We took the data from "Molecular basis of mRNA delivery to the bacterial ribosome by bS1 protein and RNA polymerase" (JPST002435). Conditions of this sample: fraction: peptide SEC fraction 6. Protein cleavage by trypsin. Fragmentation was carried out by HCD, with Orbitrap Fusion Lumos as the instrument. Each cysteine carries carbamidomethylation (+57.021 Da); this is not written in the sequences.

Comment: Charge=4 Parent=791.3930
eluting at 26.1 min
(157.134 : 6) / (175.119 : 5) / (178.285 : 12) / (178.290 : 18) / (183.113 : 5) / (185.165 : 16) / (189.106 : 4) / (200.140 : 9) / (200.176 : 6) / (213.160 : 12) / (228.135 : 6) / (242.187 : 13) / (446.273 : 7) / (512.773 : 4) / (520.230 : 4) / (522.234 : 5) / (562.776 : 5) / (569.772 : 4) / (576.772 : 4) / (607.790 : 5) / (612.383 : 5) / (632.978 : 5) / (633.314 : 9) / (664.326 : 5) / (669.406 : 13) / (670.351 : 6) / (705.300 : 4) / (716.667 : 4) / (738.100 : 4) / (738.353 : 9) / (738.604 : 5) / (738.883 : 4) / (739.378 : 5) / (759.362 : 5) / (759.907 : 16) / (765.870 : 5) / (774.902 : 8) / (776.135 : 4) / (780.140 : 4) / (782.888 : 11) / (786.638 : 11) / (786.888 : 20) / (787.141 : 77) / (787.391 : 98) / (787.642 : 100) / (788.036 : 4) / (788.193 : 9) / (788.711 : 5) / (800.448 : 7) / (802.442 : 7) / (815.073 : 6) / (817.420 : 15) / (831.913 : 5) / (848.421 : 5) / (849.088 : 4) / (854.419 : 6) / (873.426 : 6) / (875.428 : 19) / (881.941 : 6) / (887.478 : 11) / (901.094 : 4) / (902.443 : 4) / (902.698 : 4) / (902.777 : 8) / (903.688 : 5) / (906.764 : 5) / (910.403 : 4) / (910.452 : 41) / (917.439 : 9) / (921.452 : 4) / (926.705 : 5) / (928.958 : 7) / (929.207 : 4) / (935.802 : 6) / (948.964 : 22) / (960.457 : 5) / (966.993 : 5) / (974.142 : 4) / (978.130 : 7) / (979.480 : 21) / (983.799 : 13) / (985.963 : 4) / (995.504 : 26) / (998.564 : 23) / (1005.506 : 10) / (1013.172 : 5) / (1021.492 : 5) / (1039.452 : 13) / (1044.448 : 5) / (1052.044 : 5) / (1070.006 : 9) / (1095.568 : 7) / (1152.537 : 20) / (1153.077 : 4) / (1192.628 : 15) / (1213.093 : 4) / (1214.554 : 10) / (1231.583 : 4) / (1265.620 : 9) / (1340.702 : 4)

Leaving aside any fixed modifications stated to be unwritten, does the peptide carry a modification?
Yes. Modification entry: cyclisation to pyroglutamate on the N-terminus and oxidation on M3.

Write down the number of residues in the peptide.
29 residues in total.

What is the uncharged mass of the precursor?
Neutral mass: 3161.543 Da; formula: (m/z − 1.00728) × 4.

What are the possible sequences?
[-17.0265]-QVM[+15.9949]VYTHDSIGLGEDGPTHQPVEQVASLR
Confidence: 90%
Other possibilities: n/a

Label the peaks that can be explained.
910.45 y17++
995.50 y19++
998.56 y9
786.89 precursor-H2O++++
759.91 y14++
817.42 y15++
902.78 y25+++
802.44 y7
446.27 y4
1095.57 y21++
881.94 y16++
935.80 y26+++
873.43 y16-NH3++
228.14 int(GLG)
848.42 y24+++
966.99 y18++
175.12 y1
183.11 a2
1052.04 y20++
1153.08 y22++
1213.09 y23-NH3++
Probably co-isolated: VLAEMGHGDEIIFSDAHFPAHSMGPQVIR, charge 4, m/z 791.14; its peaks: b2 213.16, y5 612.38, y6 669.41, y7 800.45, y8 887.48, b10 1039.45, b11 1152.54, y11 1192.63, b12 1265.62